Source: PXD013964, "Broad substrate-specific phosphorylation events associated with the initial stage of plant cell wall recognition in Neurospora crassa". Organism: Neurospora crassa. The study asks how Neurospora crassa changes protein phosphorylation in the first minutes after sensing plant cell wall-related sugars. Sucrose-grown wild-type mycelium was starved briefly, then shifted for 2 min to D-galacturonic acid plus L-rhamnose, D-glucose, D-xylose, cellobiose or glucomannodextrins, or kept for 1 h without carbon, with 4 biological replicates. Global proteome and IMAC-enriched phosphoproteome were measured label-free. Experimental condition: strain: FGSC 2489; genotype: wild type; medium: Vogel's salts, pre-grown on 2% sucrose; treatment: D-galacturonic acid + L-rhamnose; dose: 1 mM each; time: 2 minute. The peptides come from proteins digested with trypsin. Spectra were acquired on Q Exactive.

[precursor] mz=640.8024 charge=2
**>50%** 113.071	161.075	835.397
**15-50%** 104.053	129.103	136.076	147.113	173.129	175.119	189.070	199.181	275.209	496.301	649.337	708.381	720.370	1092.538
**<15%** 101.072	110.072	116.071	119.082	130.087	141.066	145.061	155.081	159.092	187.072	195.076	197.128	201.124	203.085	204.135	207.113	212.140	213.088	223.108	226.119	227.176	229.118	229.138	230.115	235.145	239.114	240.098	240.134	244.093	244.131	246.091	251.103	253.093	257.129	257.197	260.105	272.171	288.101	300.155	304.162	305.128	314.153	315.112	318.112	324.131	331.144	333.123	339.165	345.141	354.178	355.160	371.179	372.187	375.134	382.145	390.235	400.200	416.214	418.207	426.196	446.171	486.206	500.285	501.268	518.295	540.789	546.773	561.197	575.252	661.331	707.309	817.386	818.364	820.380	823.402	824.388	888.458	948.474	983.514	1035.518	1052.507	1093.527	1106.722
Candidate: GMGSIDAMQDKK
Match confidence: 99%
Modified residues: none
Chemical formula: C51H89N15O19S2
Monoisotopic mass: 1279.5901 Da
Mass error: +0.1 ppm
Share of listed intensity explained: 57%
Bonds covered: 10 of 11
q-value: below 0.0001
From protein: Inosine-5'-monophosphate dehydrogenase (NCU03117, Q7SFX7)
Protein's organism: Neurospora crassa
Order not fixed by the main ion series: G1-M2
Annotated peaks: imm Q at 101.07 | imm M at 104.05 | y(1)-H2O at 129.10 | y(1)-NH3 at 130.09 | int GS at 145.06 | y(1) at 147.11 | a(2) at 161.08 | int SI-CO at 173.13 | int DA at 187.07 | b(2) at 189.07 | int SI at 201.12 | int AM at 203.09 | int ID at 229.12 | int QD at 244.09 | int DK at 244.13 | b(3) at 246.09 | y(2)-H2O at 257.20 | int MQ at 260.11 | y(2) at 275.21 | int IDA at 300.16 | a(4) at 305.13 | b(4)-H2O at 315.11 | int DAM at 318.11 | int AMQ at 331.14 | b(4) at 333.12 | int QDK at 372.19 | int MQD at 375.13 | y(3) at 390.24 | y(7) 2+ at 418.21 | int DAMQ at 446.17 | y(4)-H2O at 500.29 | y(4)-NH3 at 501.27 | y(4) at 518.30 | y(10) 2+ at 546.77 | y(5) at 649.34 | y(6) at 720.37 | y(7)-H2O at 817.39 | y(7)-NH3 at 818.36 | y(7) at 835.40 | y(8) at 948.47 | y(9) at 1035.52 | y(10) at 1092.54